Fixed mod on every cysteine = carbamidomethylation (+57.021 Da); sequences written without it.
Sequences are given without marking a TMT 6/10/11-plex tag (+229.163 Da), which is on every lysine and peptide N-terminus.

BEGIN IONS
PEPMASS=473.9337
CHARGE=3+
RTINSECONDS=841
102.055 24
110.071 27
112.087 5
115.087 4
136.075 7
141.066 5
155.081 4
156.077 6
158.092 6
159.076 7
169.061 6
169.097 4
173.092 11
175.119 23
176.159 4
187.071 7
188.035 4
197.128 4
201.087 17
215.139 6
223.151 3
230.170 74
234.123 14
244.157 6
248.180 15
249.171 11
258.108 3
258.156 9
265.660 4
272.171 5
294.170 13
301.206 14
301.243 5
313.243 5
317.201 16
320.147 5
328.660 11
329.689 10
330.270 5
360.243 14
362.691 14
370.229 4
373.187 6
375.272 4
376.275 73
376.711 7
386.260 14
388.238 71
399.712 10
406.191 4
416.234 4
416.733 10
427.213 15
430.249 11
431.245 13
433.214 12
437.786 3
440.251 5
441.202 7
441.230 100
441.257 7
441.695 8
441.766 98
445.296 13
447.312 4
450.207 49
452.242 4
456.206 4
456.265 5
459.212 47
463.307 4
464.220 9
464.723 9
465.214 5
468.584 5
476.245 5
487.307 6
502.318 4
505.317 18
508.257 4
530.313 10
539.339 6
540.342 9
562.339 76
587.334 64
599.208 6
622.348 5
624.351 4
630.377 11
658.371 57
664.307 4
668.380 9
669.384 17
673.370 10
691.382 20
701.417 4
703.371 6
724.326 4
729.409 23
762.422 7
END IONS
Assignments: 376.275 (y1+), 505.317 (y2+), 562.339 (y3+), 691.382 (y4+), 762.422 (y5+), 431.245 (b3+), 530.313 (b4+), 587.334 (b5+), 658.371 (b6+), 729.409 (b7+), 487.307 (y2-H2O+), 244.157 (y2-H2O++), 673.370 (y4-H2O+), 502.318 (a4+), 630.377 (a6+), 701.417 (a7+), 258.108 (int(AEG)), 102.055 (imm(E)), 230.170 (intact tag)
Top hit: GGSVGAAEGEK
Confidence: 0.99
Modifications: only the fixed ones | Calculated mass: 1418.7771 Da | Precursor mass error: +1.5 ppm | Species: Oceanidesulfovibrio marinus | Neutral mass: 1418.779 Da | Order not shown by the fragments: G1-S3

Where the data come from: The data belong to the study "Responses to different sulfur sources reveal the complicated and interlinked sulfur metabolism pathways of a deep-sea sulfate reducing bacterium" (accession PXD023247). Taxon: Oceanidesulfovibrio marinus. Digestion protease: trypsin. The peptide ions were fragmented by HCD; the mass spectrometer was Q Exactive Plus.